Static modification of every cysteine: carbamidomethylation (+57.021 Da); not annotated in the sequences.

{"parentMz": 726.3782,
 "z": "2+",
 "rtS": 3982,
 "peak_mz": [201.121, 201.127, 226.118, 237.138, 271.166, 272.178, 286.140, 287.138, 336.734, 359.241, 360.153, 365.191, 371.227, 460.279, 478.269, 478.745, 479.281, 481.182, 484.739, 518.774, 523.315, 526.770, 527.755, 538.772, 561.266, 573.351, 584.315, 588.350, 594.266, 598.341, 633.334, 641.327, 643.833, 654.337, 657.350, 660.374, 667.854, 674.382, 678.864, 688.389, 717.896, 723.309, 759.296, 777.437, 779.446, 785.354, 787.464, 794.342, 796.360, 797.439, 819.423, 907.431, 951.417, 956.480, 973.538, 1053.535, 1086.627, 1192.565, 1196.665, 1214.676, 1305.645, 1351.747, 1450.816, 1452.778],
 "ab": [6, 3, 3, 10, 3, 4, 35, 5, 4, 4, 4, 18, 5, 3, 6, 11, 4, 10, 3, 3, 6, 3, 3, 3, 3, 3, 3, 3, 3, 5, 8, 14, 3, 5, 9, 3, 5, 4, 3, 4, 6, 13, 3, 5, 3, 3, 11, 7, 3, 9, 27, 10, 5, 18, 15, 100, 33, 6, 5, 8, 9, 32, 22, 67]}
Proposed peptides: {"AVDIPHMDIEALK": 0.99}
Mods: none | Precursor mass error: -4.9 ppm | Backbone bonds with an ion: 11 of 12 | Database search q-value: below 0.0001 | Organism: Bos taurus | Stretches of unproven order: A1-V2
Interpreted peaks: y9 1053.54 | b3 286.14 | y7 819.42 | y8 956.48 | y11++ 641.33 | PHMDIE internal 723.31 | y8++ 478.75 | PHMD internal 481.18 | b12 1305.65 | b6 633.33 | b11 1192.57 | b5-H2O 478.27 | y6 688.39 | b10++ 561.27 | PHMDI internal 594.27 | y5 573.35 | y4 460.28
Another precursor seems to contribute: VHQLWLSVEALR [z=2] - y3 359.24 | b3 365.19 | y6 674.38 | b6 777.44 | y7 787.46 | y8 973.54 | y9 1086.63 | y10 1214.68 | y11 1351.75

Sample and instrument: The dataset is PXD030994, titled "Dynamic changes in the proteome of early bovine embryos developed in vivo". The sample was prepared from Bos taurus. The proteins were cleaved with trypsin. Spectrometer: timsTOF Pro.